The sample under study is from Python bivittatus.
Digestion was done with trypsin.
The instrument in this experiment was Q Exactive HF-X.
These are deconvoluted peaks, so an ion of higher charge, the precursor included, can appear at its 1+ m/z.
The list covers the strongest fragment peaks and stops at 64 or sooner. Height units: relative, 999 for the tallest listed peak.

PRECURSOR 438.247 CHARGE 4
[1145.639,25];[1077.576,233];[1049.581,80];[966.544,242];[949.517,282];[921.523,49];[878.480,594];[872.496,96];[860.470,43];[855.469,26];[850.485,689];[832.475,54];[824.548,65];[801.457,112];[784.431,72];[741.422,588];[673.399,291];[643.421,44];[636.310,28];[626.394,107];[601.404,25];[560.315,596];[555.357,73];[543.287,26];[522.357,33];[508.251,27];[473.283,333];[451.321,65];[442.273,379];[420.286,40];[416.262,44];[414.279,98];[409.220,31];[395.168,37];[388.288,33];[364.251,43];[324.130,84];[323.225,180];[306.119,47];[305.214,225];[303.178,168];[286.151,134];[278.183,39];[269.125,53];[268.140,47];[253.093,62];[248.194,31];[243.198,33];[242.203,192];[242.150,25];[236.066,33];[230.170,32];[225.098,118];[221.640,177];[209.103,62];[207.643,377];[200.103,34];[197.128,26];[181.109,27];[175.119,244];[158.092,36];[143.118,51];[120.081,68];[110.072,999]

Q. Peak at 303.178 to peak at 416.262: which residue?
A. The difference is 113.084, which corresponds to leucine or isoleucine (L/I), residue mass 113.084.

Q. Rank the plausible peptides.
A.
1. [TMTpro]-HLADHAQLSGIQR	very high, 99%

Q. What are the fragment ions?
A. 175.119: y1 | 303.178: y2 | 416.262: y3 | 473.283: y4 | 560.315: y5 | 673.399: y6 | 801.457: y7 | 872.496: y8 | 442.273: b1 | 221.640: b1++ | 555.357: b2 | 278.183: b2++ | 626.394: b3 | 741.422: b4 | 878.480: b5 | 949.517: b6 | 1077.576: b7 | 158.092: y1-NH3 | 286.151: y2-NH3 | 543.287: y5-NH3 | 784.431: y7-NH3 | 855.469: y8-NH3 | 860.470: b5-H2O | 414.279: a1 | 850.485: a5 | 921.523: a6 | 1049.581: a7 | 181.109: internal HA-CO | 200.103: internal AQ | 209.103: internal HA | 225.098: internal DH-CO | 242.150: internal QL | 253.093: internal DH | 324.130: internal ADH | 395.168: internal ADHA | 110.072: H immonium | 305.214: cleaved tag

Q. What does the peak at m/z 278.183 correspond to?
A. m/z 278.183 corresponds to b2++, i.e. the first 2 residues (HL), charge 2+.

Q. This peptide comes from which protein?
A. 28S ribosomal protein S14, mitochondrial (MRPS14, A0A9F2MWY1), residues 123 to 135.

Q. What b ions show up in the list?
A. b1, b2, b3, b4, b5, b6 and b7.